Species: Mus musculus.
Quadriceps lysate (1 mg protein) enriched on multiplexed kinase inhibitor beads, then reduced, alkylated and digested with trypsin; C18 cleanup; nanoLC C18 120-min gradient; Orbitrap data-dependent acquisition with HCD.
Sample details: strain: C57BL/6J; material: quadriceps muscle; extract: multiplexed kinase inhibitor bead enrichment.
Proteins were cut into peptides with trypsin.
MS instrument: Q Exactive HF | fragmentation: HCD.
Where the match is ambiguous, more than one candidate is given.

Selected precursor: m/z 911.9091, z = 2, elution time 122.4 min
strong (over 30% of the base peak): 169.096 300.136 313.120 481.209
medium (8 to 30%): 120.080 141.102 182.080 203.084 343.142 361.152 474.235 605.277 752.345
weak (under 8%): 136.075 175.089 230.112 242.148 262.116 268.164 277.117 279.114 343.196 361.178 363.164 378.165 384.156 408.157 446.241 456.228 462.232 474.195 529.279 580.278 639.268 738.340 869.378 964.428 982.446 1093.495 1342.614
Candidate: MTQIMFETFNVPAMY
Estimated confidence: 99%
Other possibilities: none in contention
PTMs: none
Calculated monoisotopic mass: 1821.8140 Da
Precursor error: -5.7 ppm
Intensity explained: 92%
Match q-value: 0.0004
Neutral mass: 1821.804 Da
Residues whose order the peaks leave open: M1-Q3, E7-N10
Annotation:
  169.096 int PA
  481.209 y4
  313.120 y2
  300.136 int PAM
  141.102 int PA-CO
  361.152 b3
  474.235 b4
  120.080 F immonium
  343.142 b3-H2O
  182.080 y1
  605.277 b5
  203.084 int AM
  752.345 b6
  964.428 b8-H2O
  136.075 Y immonium
  363.164 int TFN
  462.232 int TFNV
  262.116 int FN
  175.089 int AM-CO
  1342.614 b11
  230.112 int TQ
  580.278 y5
  242.148 int QI
  343.196 int TQI
  279.114 int MF
  384.156 y3
  408.157 int MFE
  268.164 int VPA
  378.165 int FET
  456.228 b4-H2O
  277.117 int FE
  446.241 a4